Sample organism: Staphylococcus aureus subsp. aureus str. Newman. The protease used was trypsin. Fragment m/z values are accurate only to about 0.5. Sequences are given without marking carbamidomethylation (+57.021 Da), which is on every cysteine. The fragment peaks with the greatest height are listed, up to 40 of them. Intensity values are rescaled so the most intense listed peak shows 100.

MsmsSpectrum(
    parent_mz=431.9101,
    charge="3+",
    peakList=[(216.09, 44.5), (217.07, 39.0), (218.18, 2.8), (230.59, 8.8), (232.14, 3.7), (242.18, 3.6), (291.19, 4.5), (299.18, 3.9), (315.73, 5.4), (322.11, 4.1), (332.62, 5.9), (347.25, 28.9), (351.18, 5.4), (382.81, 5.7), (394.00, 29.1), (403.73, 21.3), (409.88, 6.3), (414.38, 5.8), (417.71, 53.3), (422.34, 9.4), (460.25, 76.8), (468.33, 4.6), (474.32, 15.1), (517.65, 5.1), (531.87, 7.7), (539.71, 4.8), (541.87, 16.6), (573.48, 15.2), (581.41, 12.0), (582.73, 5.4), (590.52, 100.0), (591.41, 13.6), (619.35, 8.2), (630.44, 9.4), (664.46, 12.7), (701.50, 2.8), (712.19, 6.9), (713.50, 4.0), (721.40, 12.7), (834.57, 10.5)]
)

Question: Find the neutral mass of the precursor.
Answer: The calculation (m/z − 1.00728) × 3 returns 1292.708 Da.

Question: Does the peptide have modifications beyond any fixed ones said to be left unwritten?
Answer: Negative.

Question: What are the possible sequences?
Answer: SKTLYAGIIDGR
Confidence: 99%
Close rivals: none

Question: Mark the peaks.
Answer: 232.14 y2, 347.25 y3, 460.25 y4, 573.48 y5, 630.44 y6, 315.73 y6++, 701.50 y7, 351.18 y7++, 664.46 b6, 721.40 b7, 834.57 b8, 417.71 b8++, 474.32 b9++, 531.87 b10++, 299.18 b3-H2O, 216.09 b2 or b4++

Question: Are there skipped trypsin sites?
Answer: 1 missed, following K2.

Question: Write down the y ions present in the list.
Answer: y2, y3, y4, y5, y6 and y7.

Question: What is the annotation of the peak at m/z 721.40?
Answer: Assignment for m/z 721.40: b7, i.e. the first 7 residues (SKTLYAG), charge 1+.